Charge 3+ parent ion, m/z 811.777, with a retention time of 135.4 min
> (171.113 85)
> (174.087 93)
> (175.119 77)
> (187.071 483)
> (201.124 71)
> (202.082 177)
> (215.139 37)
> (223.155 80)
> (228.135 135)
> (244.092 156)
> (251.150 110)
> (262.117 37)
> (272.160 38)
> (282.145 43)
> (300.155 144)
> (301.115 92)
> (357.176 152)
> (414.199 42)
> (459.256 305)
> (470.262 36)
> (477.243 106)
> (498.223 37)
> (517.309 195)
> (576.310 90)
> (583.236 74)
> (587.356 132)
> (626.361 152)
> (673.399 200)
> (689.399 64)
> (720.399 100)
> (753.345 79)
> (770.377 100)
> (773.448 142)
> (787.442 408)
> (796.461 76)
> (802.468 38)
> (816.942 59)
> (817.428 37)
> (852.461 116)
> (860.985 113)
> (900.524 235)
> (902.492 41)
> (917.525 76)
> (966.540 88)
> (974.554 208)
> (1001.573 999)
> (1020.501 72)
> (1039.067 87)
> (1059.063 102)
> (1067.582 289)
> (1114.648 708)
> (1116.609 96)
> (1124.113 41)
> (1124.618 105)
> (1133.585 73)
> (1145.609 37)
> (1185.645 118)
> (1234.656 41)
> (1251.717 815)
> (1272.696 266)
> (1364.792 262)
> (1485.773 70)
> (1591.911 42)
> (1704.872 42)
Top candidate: GELGENLENLIHITINGVATGLR - firm
PTMs: none
Chemical formula: C105H177N31O35
Calculated mass: 2432.3023 Da
Explained intensity: 72%
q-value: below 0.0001
Protein match: Phosphoenolpyruvate carboxylase (ppc, Q8DV10)
Protein positions: 882-904
Species: Streptococcus mutans
Measured neutral mass: 2432.309 Da
Residues the ladder does not order: G1-E2, N9-L10, G17-V18, A19-L22
Interpreted peaks:
1001.573,y10
1251.717,y12
1114.648,y11
187.071,b2
787.442,y8
1067.582,y20^2
1364.792,y13
900.524,y9
974.554,y18^2
673.399,y7
517.309,y5
244.092,int. EN
626.361,y12^2
357.176,b4
300.155,b3
228.135,int. NL
860.985,y16^2
251.150,int. IH
1124.618,y21^2 M+1
1059.063,y20-NH3^2
301.115,int. GEN
1039.067,y19^2
171.113,int. LG
223.155,int. IH-CO
175.119,y1
796.461,y15^2
917.525,y17^2
583.236,b6-NH3
282.145,b3-H2O
1591.911,y15
414.199,int. LGEN
1124.113,y21^2
272.160,a3
215.139,int. IT
470.262,int. LENL

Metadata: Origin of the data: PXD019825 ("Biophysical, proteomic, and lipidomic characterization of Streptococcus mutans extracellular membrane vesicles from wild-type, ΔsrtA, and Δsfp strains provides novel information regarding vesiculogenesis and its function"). Sampled organism(s): Streptococcus mutans serotype C. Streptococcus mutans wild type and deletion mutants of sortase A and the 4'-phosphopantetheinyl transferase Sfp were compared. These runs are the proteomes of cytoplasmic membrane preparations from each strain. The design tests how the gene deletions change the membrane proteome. The digestion used trypsin. Spectrometer: Q Exactive HF.